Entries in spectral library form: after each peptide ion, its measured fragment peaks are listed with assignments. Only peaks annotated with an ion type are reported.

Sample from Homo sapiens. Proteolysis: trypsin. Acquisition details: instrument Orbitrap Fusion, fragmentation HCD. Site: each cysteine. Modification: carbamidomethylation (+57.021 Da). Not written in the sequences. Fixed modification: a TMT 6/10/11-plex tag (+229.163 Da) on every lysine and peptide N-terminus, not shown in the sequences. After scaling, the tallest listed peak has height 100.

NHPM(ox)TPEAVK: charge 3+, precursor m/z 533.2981
- 199.108 (5.5) int. TP;
- 227.103 (6.7) int. PE;
- 230.170 (11.2) intact tag;
- 245.095 (12.3) int. PM(ox);
- 289.666 (5.6) b3 2+;
- 298.140 (5.1) int. PEA;
- 344.213 (18.0) b1;
- 346.143 (9.1) int. PM(ox)T;
- 363.184 (27.4) b4 2+;
- 376.275 (27.6) y1;
- 386.742 (19.1) y5 2+;
- 404.702 (16.1) b5-H2O 2+;
- 413.707 (7.2) b5 2+;
- 428.260 (6.1) y6-H2O 2+;
- 453.277 (25.9) a2;
- 475.344 (20.5) y2;
- 481.271 (100.0) b2;
- 526.755 (5.7) b7 2+;
- 546.381 (32.1) y3;
- 559.310 (7.3) y8 2+;
- 675.424 (18.2) y4;
- 725.361 (4.4) b4;
- 762.409 (4.3) b5-CH4SO;
- 772.477 (77.2) y5;
- 808.398 (4.4) b5-H2O;
- 826.406 (4.5) b5;
- 873.525 (17.5) y6
Probability correct: 0.99

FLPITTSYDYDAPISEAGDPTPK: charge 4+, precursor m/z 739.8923
- 136.076 (29.1) immonium Y;
- 171.113 (10.0) int. PT-CO;
- 183.149 (14.3) int. LP-CO;
- 199.108 (11.6) int. PT;
- 211.144 (8.4) int. LP;
- 230.170 (13.2) intact tag;
- 237.168 (13.1) y2 2+;
- 376.275 (22.8) y1;
- 377.238 (9.3) b1;
- 473.329 (100.0) y2;
- 490.323 (41.4) b2;
- 574.377 (8.8) y3;
- 653.419 (10.9) y4-H2O;
- 671.429 (75.9) y4;
- 700.460 (47.1) b4;
- 801.508 (21.0) b5;
- 843.479 (14.7) y6;
- 902.559 (13.1) b6;
- 914.516 (11.7) y7;
- 971.579 (16.1) b7-H2O;
- 989.589 (12.3) b7;
- 1267.678 (13.8) b9
Probability correct: 0.90

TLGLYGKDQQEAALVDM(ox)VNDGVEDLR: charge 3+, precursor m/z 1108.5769
- 175.119 (8.2) y1;
- 230.170 (16.5) intact tag;
- 288.203 (59.8) y2;
- 331.218 (10.6) b1;
- 403.230 (5.6) y3;
- 444.301 (9.7) b2;
- 501.323 (7.5) b3;
- 614.409 (7.6) b4;
- 653.893 (34.6) b8 2+;
- 688.363 (49.3) y6;
- 717.923 (6.9) b9 2+;
- 777.475 (8.8) b5;
- 781.951 (9.0) b10 2+;
- 846.472 (26.9) b11 2+;
- 881.992 (23.8) b12 2+;
- 917.513 (42.4) b13 2+;
- 974.052 (27.3) b14 2+;
- 1016.498 (5.9) y9;
- 1023.588 (16.6) b15 2+;
- 1081.101 (26.6) b16 2+;
- 1081.594 (42.6) b16 2+ isotope;
- 1087.246 (100.0) precursor-CH4SO 3+;
- 1099.534 (18.0) y10-CH4SO;
- 1102.576 (6.1) precursor-H2O 3+;
- 1163.540 (7.8) y10;
- 1214.563 (13.0) y11-CH4SO;
- 1278.556 (6.6) y11;
- 1313.633 (9.7) y12-CH4SO;
- 1426.723 (8.2) y13-CH4SO;
- 1497.761 (7.7) y14-CH4SO;
- 1568.788 (5.9) y15-CH4SO
Probability correct: 0.99

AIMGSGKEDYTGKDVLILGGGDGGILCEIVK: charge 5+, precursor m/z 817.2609
- 133.043 (10.5) immonium C(cam);
- 230.170 (11.6) intact tag;
- 290.079 (14.4) int. CE;
- 376.275 (61.4) y1;
- 403.165 (9.5) int. LCE;
- 475.344 (82.9) y2;
- 588.428 (45.1) y3;
- 674.372 (20.2) b9 2+;
- 714.390 (12.6) b14 3+;
- 717.471 (27.4) y4;
- 747.412 (10.6) b15 3+;
- 785.105 (17.7) b16 3+;
- 785.441 (34.2) b16 3+ isotope;
- 822.802 (27.2) b17 3+;
- 860.497 (22.2) b18 3+;
- 877.502 (29.1) y5;
- 955.860 (12.4) b22 3+;
- 956.193 (24.0) b22 3+ isotope;
- 974.863 (18.2) b23 3+;
- 990.589 (11.3) y6;
- 993.875 (100.0) b24 3+;
- 1031.568 (21.0) b25 3+;
- 1031.904 (50.7) b25 3+ isotope
Probability correct: 0.99

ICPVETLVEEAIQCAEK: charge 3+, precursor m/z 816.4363
- 229.118 (13.6) int. VE;
- 230.170 (17.2) intact tag;
- 259.093 (20.5) int. EE;
- 330.129 (7.8) int. EEA;
- 358.161 (10.5) int. VEE;
- 376.276 (49.7) y1;
- 423.721 (15.3) y5-H2O 2+;
- 503.285 (14.0) b2;
- 505.319 (47.1) y2;
- 576.356 (54.9) y3;
- 699.406 (23.0) b4;
- 736.387 (100.0) y4;
- 828.450 (35.0) b5;
- 846.434 (12.0) y5-H2O;
- 847.420 (29.2) y5-NH3;
- 864.445 (78.6) y5;
- 911.487 (34.8) b6-H2O;
- 929.497 (58.7) b6;
- 977.529 (34.1) y6;
- 1024.564 (7.2) b7-H2O;
- 1042.581 (72.5) b7;
- 1048.566 (18.9) y7;
- 1141.650 (43.4) b8;
- 1177.605 (9.3) y8;
- 1270.691 (16.1) b9;
- 1306.651 (12.4) y9;
- 1399.735 (14.6) b10;
- 1470.773 (21.5) b11
Probability correct: 0.99